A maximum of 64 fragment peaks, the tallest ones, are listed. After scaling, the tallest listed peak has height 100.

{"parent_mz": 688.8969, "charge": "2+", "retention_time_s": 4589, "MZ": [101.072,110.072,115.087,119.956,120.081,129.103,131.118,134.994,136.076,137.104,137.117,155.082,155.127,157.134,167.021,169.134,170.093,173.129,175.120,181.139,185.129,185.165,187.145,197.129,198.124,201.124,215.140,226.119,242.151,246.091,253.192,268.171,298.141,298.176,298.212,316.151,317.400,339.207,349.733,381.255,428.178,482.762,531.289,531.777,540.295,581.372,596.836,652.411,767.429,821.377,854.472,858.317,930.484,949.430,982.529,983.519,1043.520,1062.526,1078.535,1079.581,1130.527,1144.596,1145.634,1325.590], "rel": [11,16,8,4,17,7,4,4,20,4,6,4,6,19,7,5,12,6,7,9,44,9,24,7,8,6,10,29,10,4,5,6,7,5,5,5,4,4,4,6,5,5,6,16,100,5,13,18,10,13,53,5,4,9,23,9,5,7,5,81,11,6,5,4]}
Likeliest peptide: LALPQSDASLLSR(+6.02)
Confidence: almost certain
Could also be: none
Modifications: a heavy SILAC label on R13
Elemental formula: C53[13C]6H103N17O20
Bond coverage: 10 of 12
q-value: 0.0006
Source protein: HEAT repeat-containing protein 1 (HEATR1, Q9H583)
Neutral mass: 1375.779 Da
Peaks accounted for: {"181.139": "y1", "268.171": "y2", "381.255": "y3", "581.372": "y5", "652.411": "y6", "767.429": "y7", "854.472": "y8", "982.529": "y9", "1079.581": "y10", "540.295": "y10++", "596.836": "y11++", "185.129": "b2", "298.212": "b3", "482.762": "y9-H2O++", "531.289": "y10-H2O++", "531.777": "y10-NH3++", "157.134": "a2", "173.129": "int(SL-CO)", "198.124": "int(PQ-CO)", "201.124": "int(SL)", "226.119": "int(PQ)", "428.178": "int(PQSD)", "101.072": "imm(Q)"}

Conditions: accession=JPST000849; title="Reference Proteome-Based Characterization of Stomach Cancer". Species of origin: Homo sapiens. Conditions of this sample: strain: SNU-16; material: cells; health: stomach cancer; fraction: fraction 6. Digestion: trypsin. The mass spectrometer used was Q Exactive, with HCD as the fragmentation method.